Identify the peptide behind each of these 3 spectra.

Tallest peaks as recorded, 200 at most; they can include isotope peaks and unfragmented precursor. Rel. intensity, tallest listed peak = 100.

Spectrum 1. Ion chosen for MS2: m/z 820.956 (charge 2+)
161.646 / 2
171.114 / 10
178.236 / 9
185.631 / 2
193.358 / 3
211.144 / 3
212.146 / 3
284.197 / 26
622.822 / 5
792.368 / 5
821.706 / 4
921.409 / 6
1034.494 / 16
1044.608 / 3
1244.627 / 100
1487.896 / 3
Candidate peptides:
1) GILLPLLEAGDC(cam)TLR, probable, 90%
Molecular formula: C72H125N19O22S
Order not fixed by the main ion series: G1-I2, P5-L6, A9-R15
Annotation: y11 = 1244.627, b3 = 284.197, y9 = 1034.494, b2 = 171.114, y8 = 921.409, y11(2+) = 622.822, y7 = 792.368, internal LP = 211.144

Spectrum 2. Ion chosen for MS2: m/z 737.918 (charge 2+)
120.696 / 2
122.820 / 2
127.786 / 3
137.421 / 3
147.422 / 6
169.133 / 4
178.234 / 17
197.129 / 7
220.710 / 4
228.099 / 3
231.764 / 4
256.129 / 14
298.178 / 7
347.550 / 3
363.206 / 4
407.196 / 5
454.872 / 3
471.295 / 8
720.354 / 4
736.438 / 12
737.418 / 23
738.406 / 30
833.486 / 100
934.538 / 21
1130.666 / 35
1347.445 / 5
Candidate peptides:
1) VSSAPVTPPPAPGVAK, probable, 90%
Molecular formula: C67H111N17O20
Order not fixed by the main ion series: V1-A4, P5-V6, P8-A11, P12-K16
Annotation: y9 = 833.486, y12 = 1130.666, y10 = 934.538, b3-18 = 256.129, y5 = 471.295, internal PV = 197.129, internal PVT = 298.178, internal PV-28 = 169.133

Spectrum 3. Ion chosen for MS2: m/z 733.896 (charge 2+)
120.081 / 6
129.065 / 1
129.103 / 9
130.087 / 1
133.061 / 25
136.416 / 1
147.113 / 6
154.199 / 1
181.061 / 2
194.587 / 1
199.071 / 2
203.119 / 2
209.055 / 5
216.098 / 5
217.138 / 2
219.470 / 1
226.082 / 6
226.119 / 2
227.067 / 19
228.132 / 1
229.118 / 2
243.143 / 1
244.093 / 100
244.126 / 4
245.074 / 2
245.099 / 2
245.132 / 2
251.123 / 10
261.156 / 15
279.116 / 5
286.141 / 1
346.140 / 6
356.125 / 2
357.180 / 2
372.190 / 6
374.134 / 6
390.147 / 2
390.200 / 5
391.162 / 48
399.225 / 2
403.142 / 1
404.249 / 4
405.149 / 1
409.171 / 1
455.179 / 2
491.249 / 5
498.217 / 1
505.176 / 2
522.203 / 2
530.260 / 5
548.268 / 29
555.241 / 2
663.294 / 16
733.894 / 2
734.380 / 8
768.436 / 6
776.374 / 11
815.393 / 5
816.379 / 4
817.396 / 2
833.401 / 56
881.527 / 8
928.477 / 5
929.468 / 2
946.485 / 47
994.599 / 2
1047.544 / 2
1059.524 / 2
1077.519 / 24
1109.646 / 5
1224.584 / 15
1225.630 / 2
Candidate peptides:
1) EDLDLLNHLSGLK, probable, 90%
Molecular formula: C64H107N17O22
Order not fixed by the main ion series: E1-D2, N7-L9, S10-L12
Annotation: b2-18 = 227.067, y1-18 = 129.103, y8 = 881.527, y1 = 147.113, y7 = 768.436, y10 = 1109.646, y4 = 404.249, b2 = 245.074, y9 = 994.599, precursor(2+) = 733.894, b4-18 = 455.179, y1-17 = 130.087

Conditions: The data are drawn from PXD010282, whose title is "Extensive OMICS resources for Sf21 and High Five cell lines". The study covers Spodoptera frugiperda and Trichoplusia ni. Proteins were cut into peptides with trypsin. Peaks come from MaxQuant's processed lists, in which most multiply charged fragments are given as 1+.